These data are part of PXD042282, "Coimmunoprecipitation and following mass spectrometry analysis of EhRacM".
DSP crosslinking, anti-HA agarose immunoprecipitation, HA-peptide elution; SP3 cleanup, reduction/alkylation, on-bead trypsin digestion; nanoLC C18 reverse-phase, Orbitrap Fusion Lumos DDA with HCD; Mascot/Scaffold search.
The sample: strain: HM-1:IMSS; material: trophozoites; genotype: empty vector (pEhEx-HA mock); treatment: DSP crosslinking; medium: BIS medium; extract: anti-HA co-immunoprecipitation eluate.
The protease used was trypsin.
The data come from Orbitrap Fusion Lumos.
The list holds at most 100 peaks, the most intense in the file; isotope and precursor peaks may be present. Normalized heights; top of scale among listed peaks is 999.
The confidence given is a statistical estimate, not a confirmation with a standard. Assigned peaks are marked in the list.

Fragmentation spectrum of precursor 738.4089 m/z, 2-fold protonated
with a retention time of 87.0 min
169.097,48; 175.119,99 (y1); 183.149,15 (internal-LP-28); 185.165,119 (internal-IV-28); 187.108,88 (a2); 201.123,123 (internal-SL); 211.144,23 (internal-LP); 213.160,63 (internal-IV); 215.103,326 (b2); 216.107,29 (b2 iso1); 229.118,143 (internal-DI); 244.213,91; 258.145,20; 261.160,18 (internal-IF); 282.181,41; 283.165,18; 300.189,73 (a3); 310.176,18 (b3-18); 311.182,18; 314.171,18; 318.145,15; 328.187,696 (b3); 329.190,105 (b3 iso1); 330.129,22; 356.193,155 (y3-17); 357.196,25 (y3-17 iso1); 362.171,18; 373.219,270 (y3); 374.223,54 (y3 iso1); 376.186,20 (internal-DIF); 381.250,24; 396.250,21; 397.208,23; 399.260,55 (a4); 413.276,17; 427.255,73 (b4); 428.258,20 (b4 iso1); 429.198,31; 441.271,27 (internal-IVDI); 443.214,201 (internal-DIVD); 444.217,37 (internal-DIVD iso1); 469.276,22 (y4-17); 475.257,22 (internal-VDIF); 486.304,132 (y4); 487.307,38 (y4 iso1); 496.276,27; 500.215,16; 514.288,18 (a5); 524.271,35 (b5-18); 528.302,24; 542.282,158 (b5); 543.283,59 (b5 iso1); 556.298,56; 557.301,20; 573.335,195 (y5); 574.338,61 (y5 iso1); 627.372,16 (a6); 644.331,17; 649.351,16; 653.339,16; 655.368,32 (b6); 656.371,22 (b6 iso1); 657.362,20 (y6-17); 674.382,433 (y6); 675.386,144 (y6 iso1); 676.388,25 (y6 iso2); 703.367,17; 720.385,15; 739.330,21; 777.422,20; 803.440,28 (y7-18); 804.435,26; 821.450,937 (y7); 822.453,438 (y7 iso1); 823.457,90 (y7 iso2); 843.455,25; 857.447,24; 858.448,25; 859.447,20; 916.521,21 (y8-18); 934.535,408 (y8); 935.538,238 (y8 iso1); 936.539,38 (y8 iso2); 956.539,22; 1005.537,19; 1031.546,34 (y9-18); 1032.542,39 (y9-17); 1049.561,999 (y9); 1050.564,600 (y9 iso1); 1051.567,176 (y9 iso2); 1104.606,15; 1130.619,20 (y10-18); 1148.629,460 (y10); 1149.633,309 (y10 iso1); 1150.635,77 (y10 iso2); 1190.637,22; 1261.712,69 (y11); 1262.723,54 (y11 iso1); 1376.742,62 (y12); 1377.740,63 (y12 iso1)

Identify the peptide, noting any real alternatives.
VDIVDIFTSLPTR
Estimated probability: 99%

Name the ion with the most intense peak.
m/z 1049.561 represents y9, namely the last 9 residues (DIFTSLPTR), charge 1+.

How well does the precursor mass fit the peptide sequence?
m/z (calc) = 738.4088; error = +0.1 ppm.

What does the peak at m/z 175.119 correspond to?
mz=175.119; ion=y1; description=the last residue (R), charge 1+

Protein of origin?
Serine-threonine-isoleucine rich protein (EHI_098510, C4LXD1), residues 1110 to 1122.